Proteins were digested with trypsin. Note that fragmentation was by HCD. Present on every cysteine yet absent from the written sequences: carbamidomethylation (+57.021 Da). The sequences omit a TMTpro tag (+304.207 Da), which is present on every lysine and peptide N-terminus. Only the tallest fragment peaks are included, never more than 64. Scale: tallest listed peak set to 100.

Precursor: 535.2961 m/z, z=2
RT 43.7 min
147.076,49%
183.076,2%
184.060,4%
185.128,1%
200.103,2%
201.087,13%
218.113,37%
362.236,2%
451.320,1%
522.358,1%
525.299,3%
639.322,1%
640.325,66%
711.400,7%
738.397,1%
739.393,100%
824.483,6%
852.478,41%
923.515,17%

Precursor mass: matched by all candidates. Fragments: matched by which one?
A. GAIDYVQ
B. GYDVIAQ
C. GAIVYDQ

Pick B, GYDVIAQ.

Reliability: 99%
Fragment matches: {"y1": 147.08, "int(IA)": 185.13, "y2-H2O": 200.10, "y2-NH3": 201.09, "y2": 218.11, "b1": 362.24, "b2": 525.30, "b3": 640.33, "a4": 711.40, "b4": 739.39, "a5": 824.48, "b5": 852.48, "b6": 923.52}